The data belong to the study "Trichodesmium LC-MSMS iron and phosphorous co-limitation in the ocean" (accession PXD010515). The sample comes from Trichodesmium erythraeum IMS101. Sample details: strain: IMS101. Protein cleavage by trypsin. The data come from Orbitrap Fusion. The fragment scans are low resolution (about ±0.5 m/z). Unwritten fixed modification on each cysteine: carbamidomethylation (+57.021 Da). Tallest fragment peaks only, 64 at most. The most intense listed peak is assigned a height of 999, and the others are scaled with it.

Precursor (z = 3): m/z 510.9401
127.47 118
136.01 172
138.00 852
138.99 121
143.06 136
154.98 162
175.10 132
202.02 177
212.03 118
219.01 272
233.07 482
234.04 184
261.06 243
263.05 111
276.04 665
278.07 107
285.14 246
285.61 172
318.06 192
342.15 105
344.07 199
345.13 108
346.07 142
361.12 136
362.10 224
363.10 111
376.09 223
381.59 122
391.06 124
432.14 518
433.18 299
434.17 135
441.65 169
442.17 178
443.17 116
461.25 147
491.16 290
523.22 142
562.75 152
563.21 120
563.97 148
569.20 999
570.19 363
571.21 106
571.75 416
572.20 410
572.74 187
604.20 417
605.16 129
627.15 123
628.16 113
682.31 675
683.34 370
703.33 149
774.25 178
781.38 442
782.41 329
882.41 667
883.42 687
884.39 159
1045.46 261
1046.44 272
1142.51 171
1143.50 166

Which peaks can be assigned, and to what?
136.01: imm. Y
175.10: y1
219.01: b2
276.04: b3
285.14: y5²⁺
361.12: a4
391.06: y7²⁺
432.14: y4
442.17: y8²⁺
523.22: y9²⁺
562.75: y10-H2O²⁺
569.20: y5
570.19: y5 isotope
571.75: y10²⁺
682.31: y6
683.34: y6 isotope
781.38: y7
882.41: y8
1045.46: y9
1142.51: y10

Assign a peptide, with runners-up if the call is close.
{"AM[Oxidation]GLPYTVLHGSIR": "99%"}

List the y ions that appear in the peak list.
y1, y4, y5, y6, y7, y8, y9 and y10.